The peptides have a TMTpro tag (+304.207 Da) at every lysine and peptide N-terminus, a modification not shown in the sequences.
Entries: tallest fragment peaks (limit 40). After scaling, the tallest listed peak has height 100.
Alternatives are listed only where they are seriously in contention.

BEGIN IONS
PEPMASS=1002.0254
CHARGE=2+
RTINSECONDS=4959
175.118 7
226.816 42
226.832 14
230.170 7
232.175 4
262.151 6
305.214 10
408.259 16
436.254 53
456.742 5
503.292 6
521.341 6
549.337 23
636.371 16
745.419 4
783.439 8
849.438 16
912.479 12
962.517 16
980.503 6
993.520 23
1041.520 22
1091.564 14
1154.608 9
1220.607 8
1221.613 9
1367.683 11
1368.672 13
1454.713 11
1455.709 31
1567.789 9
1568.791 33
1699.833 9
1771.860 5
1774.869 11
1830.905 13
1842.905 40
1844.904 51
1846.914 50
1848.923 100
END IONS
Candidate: MLSFEEIGTSTLQSR
Assignment confidence: 99%
Next best: none
Calculated monoisotopic mass: 2002.0366 Da
Share of listed intensity explained: 42%
Bonds covered: 10 of 14
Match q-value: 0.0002
Neutral mass: 2002.036 Da
Order not fixed by the main ion series: G8-T11, L12-Q13
Fragment assignments: 175.118 y1 +R | 262.151 y2 +S | 503.292 y4 +LQ | 849.438 y8 | 962.517 y9 +I | 1091.564 y10 +E | 1220.607 y11 +E | 1367.683 y12 +F | 1454.713 y13 +S | 1567.789 y14 +L | 436.254 b1 +M | 549.337 b2 +L | 636.371 b3 +S | 783.439 b4 +F | 912.479 b5 +E | 1041.520 b6 +E | 1154.608 b7 +I | 408.259 a1 | 521.341 a2 | 993.520 p-NH3²⁺ | 305.214 cleaved tag | 1221.613 y11 M+1

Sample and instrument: The protease used was trypsin. The experiment used Orbitrap Fusion Lumos as its mass spectrometer.